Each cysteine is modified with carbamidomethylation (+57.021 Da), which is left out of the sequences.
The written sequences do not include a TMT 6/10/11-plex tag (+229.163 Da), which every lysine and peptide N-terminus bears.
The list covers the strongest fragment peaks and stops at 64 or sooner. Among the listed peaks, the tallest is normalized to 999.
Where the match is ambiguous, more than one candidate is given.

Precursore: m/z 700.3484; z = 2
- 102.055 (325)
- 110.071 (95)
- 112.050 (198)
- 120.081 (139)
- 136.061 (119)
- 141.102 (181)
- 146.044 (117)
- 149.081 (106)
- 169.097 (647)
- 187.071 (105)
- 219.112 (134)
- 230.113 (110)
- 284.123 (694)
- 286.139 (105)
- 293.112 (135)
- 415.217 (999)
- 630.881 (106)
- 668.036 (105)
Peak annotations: -
Peptide call: none found
Precursor neutral mass: 1398.682 Da

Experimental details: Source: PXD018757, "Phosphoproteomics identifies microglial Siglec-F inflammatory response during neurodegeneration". In terms of species, the sample is from Mus musculus. Sample details: method: TMT labelled, phosphopeptide enrichment, LC-MS/MS; extract: phosphotyrosine enrichment. The sample was digested using trypsin. For these spectra the fragmentation method was HCD.